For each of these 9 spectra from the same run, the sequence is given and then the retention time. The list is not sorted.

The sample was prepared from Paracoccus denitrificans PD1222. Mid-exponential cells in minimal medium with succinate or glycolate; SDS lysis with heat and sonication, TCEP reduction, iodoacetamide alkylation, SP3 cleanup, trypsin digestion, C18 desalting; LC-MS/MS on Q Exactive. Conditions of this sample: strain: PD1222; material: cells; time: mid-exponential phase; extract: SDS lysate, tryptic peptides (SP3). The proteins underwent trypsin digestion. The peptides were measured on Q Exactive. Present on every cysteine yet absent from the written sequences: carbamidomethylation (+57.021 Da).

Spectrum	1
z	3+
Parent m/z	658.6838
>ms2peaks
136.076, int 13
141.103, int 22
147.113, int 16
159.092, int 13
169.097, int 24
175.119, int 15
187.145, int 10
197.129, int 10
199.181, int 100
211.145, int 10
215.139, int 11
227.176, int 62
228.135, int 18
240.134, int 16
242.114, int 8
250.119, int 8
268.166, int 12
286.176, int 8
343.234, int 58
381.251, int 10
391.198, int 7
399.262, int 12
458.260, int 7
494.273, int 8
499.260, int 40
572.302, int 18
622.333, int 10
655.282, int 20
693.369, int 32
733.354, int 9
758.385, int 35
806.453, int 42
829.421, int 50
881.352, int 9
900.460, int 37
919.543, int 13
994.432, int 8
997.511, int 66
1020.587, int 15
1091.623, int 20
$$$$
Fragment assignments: 147.113 is y1, 343.234 is y3, 458.260 is y4, 572.302 is y5, 758.385 is y6, 829.421 is y7, 900.460 is y8, 997.511 is y9, 499.260 is y9(2+), 227.176 is b2, 199.181 is a2, 141.103 is internal-PA-28, 169.097 is internal-PA, 197.129 is internal-PV, 228.135 is internal-IN, 240.134 is internal-PAA, 391.198 is internal-INY, 655.282 is internal-PAAWND, 136.076 is immonium Y, 159.092 is immonium W
Peptide call: LIINYTGTTPAAWNDPVK
Assignment confidence: 99%
Other possibilities: none close
Elution time: 86.9 minutes

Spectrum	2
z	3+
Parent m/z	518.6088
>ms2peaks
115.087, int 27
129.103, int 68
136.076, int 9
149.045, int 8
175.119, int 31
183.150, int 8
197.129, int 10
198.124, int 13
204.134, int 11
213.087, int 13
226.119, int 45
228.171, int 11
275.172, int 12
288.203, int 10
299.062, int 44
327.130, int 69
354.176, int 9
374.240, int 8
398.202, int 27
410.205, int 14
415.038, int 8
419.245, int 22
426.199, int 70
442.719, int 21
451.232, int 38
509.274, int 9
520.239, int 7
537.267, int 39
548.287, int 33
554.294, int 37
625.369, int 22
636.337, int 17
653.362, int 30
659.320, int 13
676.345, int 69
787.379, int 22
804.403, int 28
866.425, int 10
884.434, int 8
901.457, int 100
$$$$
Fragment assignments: 175.119 is y1, 288.203 is y2, 419.245 is y3, 548.287 is y4, 676.345 is y5, 804.403 is y6, 901.457 is y7, 451.232 is y7(2+), 228.171 is b2, 554.294 is b5, 653.362 is b6, 659.320 is y5-17, 787.379 is y6-17, 884.434 is y7-17, 442.719 is y7-17(2+), 537.267 is b5-17, 636.337 is b6-17, 625.369 is a6, 197.129 is internal-VP, 198.124 is internal-PQ-28, 213.087 is internal-PD, 226.119 is internal-PQ, 327.130 is internal-PDN, 354.176 is internal-PQQ, 426.199 is internal-VPDN
Peptide call: KVPDNVPQQEMLR
Assignment confidence: 99%
Other possibilities: none close
Elution time: 36.6 minutes

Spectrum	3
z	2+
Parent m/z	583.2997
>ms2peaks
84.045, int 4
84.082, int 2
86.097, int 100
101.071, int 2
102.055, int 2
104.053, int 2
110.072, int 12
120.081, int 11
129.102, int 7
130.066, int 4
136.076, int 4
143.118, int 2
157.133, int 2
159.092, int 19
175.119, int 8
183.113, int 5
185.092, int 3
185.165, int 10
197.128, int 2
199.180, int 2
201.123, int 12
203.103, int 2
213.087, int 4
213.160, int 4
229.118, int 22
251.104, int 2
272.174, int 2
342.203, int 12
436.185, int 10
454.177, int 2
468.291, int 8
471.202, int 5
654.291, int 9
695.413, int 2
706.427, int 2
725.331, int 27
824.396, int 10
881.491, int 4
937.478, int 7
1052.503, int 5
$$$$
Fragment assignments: 436.185 is y3, 654.291 is y5, 725.331 is y6, 824.396 is y7, 937.478 is y8, 1052.503 is y9, 229.118 is b2, 342.203 is b3, 129.102 is y1-18, 201.123 is a2, 185.165 is internal-LV-28, 213.160 is internal-LV, 84.045 is immonium E-18, 84.082 is immonium K-17, 86.097 is immonium L/I, 102.055 is immonium E, 120.081 is immonium F
Peptide call: IDLVAAFCEK
Assignment confidence: 99%
Other possibilities: none close
Elution time: 80.2 minutes

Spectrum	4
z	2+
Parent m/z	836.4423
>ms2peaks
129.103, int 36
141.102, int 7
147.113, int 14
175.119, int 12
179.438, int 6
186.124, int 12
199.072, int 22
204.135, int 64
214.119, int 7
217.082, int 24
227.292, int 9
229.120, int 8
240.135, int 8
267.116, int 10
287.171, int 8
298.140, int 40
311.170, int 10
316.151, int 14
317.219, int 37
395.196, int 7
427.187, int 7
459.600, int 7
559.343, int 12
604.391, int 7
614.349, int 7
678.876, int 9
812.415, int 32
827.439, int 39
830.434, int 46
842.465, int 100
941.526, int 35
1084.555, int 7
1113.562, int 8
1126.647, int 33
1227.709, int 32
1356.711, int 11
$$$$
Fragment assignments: 147.113 is y1, 204.135 is y2, 317.219 is y3, 559.343 is y5, 842.465 is y8, 941.526 is y9, 1126.647 is y11, 1227.709 is y12, 614.349 is y12(2+), 678.876 is y13(2+), 217.082 is b2, 316.151 is b3, 830.434 is b8, 1113.562 is b11, 129.103 is y1-18, 186.124 is y2-18, 199.072 is b2-18, 298.140 is b3-18, 427.187 is b4-18, 812.415 is b8-18, 827.439 is precursor-18(2+), 229.120 is internal-VE, 287.171 is internal-TGK
Peptide call: ESVETGKVPADELLGK
Assignment confidence: 99%
Other possibilities: none close
Elution time: 50.0 minutes

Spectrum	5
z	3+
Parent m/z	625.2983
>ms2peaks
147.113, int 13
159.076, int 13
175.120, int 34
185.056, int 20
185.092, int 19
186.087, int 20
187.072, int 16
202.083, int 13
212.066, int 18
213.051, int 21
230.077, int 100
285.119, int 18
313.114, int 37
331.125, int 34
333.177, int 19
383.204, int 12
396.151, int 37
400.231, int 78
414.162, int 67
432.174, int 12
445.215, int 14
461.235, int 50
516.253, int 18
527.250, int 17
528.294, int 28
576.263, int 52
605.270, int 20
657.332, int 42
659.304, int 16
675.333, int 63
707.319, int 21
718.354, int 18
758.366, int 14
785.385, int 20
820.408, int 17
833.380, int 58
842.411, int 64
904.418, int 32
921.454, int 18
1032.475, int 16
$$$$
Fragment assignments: 175.120 is y1, 400.231 is y3, 528.294 is y4, 657.332 is y5, 785.385 is y6, 842.411 is y7, 605.270 is b5, 718.354 is b6, 833.380 is b7, 904.418 is b8, 1032.475 is b9, 383.204 is y3-17
Peptide call: FDRGEIDAQGQEQPQR
Assignment confidence: 99%
Other possibilities: none close
Elution time: 21.2 minutes

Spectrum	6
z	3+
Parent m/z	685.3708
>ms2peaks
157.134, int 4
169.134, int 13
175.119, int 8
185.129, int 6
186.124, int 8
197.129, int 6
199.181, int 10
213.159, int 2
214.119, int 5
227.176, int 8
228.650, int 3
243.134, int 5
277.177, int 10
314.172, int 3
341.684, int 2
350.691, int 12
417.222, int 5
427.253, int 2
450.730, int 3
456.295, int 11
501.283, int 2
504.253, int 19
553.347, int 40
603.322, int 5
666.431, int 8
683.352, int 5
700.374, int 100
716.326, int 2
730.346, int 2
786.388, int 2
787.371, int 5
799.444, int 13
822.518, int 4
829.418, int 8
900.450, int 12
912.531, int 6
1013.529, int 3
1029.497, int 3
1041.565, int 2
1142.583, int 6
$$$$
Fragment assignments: 175.119 is y1, 417.222 is y4, 504.253 is y5, 603.322 is y6, 700.374 is y7, 350.691 is y7(2+), 799.444 is y8, 912.531 is y9, 1041.565 is y10, 227.176 is b2, 427.253 is b4, 730.346 is b7, 829.418 is b8, 900.450 is b9, 1013.529 is b10, 1142.583 is b11, 683.352 is y7-17, 341.684 is y7-18(2+), 199.181 is a2, 157.134 is internal-LA-28, 169.134 is internal-VP-28, 185.129 is internal-LA, 197.129 is internal-VP, 213.159 is internal-IV, 243.134 is internal-LE, 314.172 is internal-LAE
Peptide call: LLAEDMGVALEIVPVSGANR
Assignment confidence: 99%
Other possibilities: none close
Elution time: 111.7 minutes

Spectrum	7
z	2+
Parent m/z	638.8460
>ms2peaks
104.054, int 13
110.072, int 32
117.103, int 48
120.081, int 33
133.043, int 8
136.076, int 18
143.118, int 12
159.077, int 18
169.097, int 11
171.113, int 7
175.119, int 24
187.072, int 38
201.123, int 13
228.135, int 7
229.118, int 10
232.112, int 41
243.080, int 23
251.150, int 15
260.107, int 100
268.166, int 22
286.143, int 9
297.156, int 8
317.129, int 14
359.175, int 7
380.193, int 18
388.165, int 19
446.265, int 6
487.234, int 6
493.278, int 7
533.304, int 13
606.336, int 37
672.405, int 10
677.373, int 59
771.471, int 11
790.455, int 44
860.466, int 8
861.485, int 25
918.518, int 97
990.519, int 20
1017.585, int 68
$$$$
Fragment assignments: 175.119 is y1, 606.336 is y6, 677.373 is y7, 790.455 is y8, 918.518 is y10, 1017.585 is y11, 260.107 is b2, 359.175 is b3, 487.234 is b5, 232.112 is a2, 228.135 is internal-VGA, 317.129 is internal-CVG, 388.165 is internal-CVGA, 120.081 is immonium F, 133.043 is immonium C(cam)
Peptide call: VCVGAIAGAFGVR
Assignment confidence: 99%
Other possibilities: none close
Elution time: 85.2 minutes

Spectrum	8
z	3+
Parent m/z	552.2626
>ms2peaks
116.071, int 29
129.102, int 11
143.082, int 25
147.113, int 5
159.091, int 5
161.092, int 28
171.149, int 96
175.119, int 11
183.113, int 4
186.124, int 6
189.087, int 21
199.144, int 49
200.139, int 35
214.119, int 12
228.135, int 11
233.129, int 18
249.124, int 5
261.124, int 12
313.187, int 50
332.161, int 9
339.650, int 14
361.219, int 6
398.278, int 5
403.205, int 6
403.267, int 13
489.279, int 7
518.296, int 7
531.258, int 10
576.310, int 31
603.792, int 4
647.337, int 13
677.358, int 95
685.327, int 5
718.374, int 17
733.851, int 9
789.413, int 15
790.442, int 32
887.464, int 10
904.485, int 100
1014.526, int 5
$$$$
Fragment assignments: 147.113 is y1, 403.267 is y4, 518.296 is y5, 647.337 is y6, 718.374 is y7, 789.413 is y8, 603.792 is y12(2+), 685.327 is y13(2+), 733.851 is y14(2+), 189.087 is b2, 129.102 is y1-18, 161.092 is a2
Peptide call: STPYAAQM[+15.9949]AAEDAGKK
Assignment confidence: 99%
Other possibilities: none close
Probably co-isolated: VVNITSQSVR, 2+, precursor 551.81. Ions: 175.119 is y1, 199.144 is b2, 313.187 is b3, 361.219 is y3, 489.279 is y4, 576.310 is y5, 677.358 is y6, 790.442 is y7, 904.485 is y8
Elution time: 28.7 minutes

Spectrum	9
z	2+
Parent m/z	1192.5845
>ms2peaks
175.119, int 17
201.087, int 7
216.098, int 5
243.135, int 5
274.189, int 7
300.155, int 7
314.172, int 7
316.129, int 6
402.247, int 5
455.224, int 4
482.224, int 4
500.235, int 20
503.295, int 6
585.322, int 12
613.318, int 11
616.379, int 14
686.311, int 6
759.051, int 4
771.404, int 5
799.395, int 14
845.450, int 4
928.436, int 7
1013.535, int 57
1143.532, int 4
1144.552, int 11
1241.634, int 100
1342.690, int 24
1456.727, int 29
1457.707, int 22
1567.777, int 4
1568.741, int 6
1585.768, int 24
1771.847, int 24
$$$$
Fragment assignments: 175.119 is y1, 274.189 is y2, 402.247 is y3, 503.295 is y4, 616.379 is y5, 845.450 is y7, 1013.535 is y9, 1241.634 is y11, 1342.690 is y12, 1456.727 is y13, 1585.768 is y14, 1771.847 is y15, 201.087 is b2, 314.172 is b3, 500.235 is b5, 613.318 is b6, 799.395 is b7, 928.436 is b8, 1143.532 is b10, 1568.741 is y14-17, 482.224 is b5-18, 585.322 is a6, 771.404 is a7, 216.098 is internal-NT, 243.135 is internal-EI, 300.155 is internal-IEG, 316.129 is internal-WE
Peptide call: AEIEGLWENTPMPANDLTQVR
Assignment confidence: 99%
Other possibilities: none close
Elution time: 97.9 minutes